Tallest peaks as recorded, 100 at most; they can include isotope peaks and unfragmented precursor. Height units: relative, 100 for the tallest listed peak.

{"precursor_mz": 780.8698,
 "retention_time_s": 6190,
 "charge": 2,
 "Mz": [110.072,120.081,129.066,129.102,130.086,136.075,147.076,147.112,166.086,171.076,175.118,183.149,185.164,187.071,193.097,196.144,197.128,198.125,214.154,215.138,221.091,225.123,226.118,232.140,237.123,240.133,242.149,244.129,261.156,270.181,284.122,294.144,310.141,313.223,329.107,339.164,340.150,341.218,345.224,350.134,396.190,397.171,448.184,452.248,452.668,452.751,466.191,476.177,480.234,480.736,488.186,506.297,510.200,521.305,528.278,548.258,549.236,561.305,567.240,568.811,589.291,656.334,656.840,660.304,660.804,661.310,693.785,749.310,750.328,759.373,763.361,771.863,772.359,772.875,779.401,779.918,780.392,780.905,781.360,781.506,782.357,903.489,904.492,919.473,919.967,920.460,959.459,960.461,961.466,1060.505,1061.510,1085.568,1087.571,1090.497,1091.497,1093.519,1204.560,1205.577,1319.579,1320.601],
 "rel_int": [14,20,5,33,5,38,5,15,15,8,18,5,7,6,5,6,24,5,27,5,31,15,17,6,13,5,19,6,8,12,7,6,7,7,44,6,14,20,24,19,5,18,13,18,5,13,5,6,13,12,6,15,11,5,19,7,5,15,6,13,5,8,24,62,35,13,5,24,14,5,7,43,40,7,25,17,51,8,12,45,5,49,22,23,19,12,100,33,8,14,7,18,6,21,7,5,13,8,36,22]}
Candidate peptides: {"QLDGSTPIC(+57.02)EDIGR": "99%"}
Mods: carbamidomethylation on C9
Chemical formula: C63H105N19O25S
Intensity explained: 36%
Bonds covered: 8 of 13
Organism: Homo sapiens
Order not fixed by the main ion series: Q1-L2, G4-S5, P7-C9, E10-D11
Identified fragments:
* 175.118 = y1
* 214.154 = a2
* 225.123 = b2-NH3
* 232.140 = y2
* 242.149 = b2
* 339.164 = b3-H2O
* 340.150 = b3-NH3
* 345.224 = y3
* 396.190 = b4-H2O
* 397.171 = b4-NH3
* 480.234 = y8^2+
* 480.736 = y8^2+ 13C
* 589.291 = y5
* 660.304 = y12^2+
* 660.804 = y12^2+ 13C
* 661.310 = y12^2+ 13C2
* 771.863 = parent-H2O^2+
* 772.359 = parent-H2O^2+ 13C
* 959.459 = y8
* 960.461 = y8 13C
* 961.466 = y8 13C2
* 1060.505 = y9
* 1061.510 = y9 13C
* 1204.560 = y11
* 1319.579 = y12

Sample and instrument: Source species: Homo sapiens. Experimental condition: strain: K562; treatment: none (nuclear proteome); extract: nuclear extract, FASP digest; method: label-free, UPS2 spike-in. The experiment used HCD for fragmentation.